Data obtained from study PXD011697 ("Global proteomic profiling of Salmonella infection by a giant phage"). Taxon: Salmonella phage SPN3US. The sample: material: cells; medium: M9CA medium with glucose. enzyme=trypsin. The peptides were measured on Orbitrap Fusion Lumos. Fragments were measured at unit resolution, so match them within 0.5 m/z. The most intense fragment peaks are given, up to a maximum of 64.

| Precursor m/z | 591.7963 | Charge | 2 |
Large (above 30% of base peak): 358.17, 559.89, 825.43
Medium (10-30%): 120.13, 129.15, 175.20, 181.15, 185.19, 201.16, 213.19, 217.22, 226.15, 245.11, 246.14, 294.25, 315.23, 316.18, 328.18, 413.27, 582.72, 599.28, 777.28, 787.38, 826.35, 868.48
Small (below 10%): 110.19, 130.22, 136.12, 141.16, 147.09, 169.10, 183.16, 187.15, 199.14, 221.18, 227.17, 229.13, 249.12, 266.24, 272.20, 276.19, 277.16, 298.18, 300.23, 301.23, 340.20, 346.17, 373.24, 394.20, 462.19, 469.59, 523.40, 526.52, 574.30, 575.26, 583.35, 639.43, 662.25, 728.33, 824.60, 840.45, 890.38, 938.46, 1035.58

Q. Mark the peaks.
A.
120.13 a1
175.20 y1
217.22 a2
245.11 b2
272.20 y2
300.23 y5++
340.20 b3-H2O
358.17 b3
373.24 y3
413.27 y7++
582.72 parent-H2O++
599.28 y5
728.33 y6
825.43 y7
826.35 y7 isotope
938.46 y8
1035.58 y9

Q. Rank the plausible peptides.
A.
#1 M[Oxidation]PLPEPETPR, probability 0.99

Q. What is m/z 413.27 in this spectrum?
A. Assignment for m/z 413.27: y7++, i.e. the last 7 residues (PEPETPR), charge 2+.

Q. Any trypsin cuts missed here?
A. No missed cleavages.

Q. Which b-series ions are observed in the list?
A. b2 and b3.